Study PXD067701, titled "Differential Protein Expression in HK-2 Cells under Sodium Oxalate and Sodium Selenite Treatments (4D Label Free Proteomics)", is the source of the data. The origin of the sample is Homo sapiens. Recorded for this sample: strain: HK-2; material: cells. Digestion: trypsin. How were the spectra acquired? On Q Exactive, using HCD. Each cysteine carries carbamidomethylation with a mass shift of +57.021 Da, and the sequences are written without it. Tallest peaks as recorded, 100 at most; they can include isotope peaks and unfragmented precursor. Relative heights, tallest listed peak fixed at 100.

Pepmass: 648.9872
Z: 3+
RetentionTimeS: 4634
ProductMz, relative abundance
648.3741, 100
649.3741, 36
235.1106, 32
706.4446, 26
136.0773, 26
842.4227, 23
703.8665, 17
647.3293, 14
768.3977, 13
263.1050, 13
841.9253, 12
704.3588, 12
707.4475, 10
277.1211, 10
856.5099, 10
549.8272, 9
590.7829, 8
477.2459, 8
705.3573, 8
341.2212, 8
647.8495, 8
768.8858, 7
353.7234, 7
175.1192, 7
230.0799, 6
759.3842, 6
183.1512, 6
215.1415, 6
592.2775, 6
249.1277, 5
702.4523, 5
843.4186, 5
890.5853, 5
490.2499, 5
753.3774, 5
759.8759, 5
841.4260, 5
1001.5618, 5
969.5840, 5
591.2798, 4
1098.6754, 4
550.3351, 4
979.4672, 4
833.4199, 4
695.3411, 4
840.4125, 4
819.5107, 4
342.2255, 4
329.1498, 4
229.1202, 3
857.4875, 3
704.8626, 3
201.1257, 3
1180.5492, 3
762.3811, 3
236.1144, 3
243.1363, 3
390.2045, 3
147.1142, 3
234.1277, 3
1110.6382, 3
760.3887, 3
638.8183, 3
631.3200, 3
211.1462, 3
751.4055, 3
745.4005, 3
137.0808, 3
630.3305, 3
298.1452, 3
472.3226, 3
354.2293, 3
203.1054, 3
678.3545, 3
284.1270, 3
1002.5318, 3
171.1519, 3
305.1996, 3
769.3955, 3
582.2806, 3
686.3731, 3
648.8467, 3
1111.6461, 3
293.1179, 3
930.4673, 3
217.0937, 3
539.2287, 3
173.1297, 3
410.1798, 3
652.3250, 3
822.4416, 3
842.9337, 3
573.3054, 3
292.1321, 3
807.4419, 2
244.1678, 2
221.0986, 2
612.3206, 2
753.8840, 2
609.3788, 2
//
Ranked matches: {"DFFELLSNHHLDSQSR": "confident, 99%"}
Mods: none
Molecular formula: C85H125N25O28
Cleavages seen: 11 of 15
Precursor neutral mass: 1943.940 Da
Specificity: one end was not made by the enzyme
Peak labels:
175.1192,y1+
235.1106,a2+
236.1144,a2+ isotope
263.1050,b2+
390.2045,y3+
410.1798,b3+
477.2459,y4+
490.2499,y8++
539.2287,b4+
590.7829,y10++
591.2798,y10++ isotope
592.2775,y5+
638.8183,y11-NH3++
647.3293,y11++
695.3411,y12-NH3++
703.8665,y12++
759.3842,y13-H2O++
759.8759,y13-NH3++
768.3977,y13++
833.4199,y14-NH3++
841.9253,y14++
842.4227,y7+
843.4186,y7+ isotope
979.4672,y8+
1180.5492,y10+